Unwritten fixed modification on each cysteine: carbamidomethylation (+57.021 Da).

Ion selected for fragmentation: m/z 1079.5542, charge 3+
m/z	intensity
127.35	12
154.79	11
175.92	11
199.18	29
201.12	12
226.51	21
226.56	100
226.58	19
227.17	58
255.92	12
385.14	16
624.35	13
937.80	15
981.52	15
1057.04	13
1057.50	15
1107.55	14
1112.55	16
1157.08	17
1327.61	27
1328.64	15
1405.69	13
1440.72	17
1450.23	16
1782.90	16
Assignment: ILISPDGDITVTNDGATILSQMEVEHQIAR, probable, 90%
Chemical formula: C138H230N38O49S
Precursor error: +0.4 ppm
Backbone bonds with an ion: 9 of 29
Protein: T-complex protein 1 subunit epsilon (FOMPIDRAFT_1120404, S8FIX6)
Residues: 61-90
Observed mass: 3235.641 Da
Order taken from the database: I3-S4, P5-I9, T10-V11, T12-D14, G15-I18, L19-Q21, E23-E25, H26-R30
Fragment ions: 199.18: a2; 227.17: b2; 385.14: PDGD internal; 624.35: y5; 981.52: y8; 1057.04: y19^2+; 1112.55: y9; 1157.08: y21^2+; 1405.69: y26^2+; 1440.72: y12; 1782.90: y16

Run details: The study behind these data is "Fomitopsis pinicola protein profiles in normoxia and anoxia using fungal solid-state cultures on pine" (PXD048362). The analysed material came from Fomitopsis pinicola. Proteins were subjected to digestion with trypsin. MS/MS acquired on Orbitrap Exploris 480.